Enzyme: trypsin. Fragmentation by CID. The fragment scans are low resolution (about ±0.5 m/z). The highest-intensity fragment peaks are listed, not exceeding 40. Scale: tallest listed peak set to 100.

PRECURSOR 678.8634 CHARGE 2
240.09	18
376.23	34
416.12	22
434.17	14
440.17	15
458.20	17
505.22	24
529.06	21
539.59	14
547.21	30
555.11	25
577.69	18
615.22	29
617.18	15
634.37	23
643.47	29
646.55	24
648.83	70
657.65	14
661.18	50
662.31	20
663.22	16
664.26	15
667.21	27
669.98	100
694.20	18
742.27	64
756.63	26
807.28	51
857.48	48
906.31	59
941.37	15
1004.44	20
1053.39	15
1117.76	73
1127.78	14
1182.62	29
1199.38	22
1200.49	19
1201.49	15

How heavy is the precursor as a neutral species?
1355.712 Da [(m/z − 1.00728) × 2].

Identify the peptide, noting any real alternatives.
[TMT6plex]-GEMFLVFER
Posterior probability: 0.99

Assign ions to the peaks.
b2 (416.12) | y3-17 (434.17) | b3 (547.21) | p-18^2 (669.98) | b4 (694.20) | b5 (807.28) | b6 (906.31) | y7 (941.37) | b7 or y8-17 (1053.39) | b8 (1182.62)

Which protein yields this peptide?
E3 ubiquitin-protein ligase SH3RF1 (SH3RF1, Q7Z6J0), residues 469 to 477.

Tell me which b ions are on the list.
b2, b3, b4, b5, b6 and b8.